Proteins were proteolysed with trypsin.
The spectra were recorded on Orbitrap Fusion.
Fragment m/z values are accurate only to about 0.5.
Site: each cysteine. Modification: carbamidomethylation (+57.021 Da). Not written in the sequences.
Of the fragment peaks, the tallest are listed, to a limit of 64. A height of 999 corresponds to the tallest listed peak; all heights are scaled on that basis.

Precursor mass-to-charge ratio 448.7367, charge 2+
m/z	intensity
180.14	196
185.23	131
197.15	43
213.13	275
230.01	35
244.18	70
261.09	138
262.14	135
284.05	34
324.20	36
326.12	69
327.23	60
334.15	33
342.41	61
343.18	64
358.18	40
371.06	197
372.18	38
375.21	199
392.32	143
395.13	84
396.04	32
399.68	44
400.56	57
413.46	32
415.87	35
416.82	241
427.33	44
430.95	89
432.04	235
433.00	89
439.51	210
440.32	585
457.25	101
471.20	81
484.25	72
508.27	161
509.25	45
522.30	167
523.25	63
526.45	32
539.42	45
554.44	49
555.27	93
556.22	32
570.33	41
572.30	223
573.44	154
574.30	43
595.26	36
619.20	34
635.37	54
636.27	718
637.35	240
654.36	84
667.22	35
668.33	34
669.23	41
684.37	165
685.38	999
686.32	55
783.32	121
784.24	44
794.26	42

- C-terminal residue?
  R = arginine.

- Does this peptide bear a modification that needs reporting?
  Yes. To be listed: oxidation on M2.

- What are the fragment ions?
  * 636.27 = y_5
* 637.35 = y_5 isotope
* 375.21 = y_3 or b_3
* 522.30 = y_4
* 392.32 = y_6++
* 261.09 = b_2
* 262.14 = y_2
* 783.32 = y_6
* 523.25 = y_4 isotope
* 635.37 = b_5
* 784.24 = y_6 isotope

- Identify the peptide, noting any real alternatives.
  IM[Oxidation]NFISR, 0.99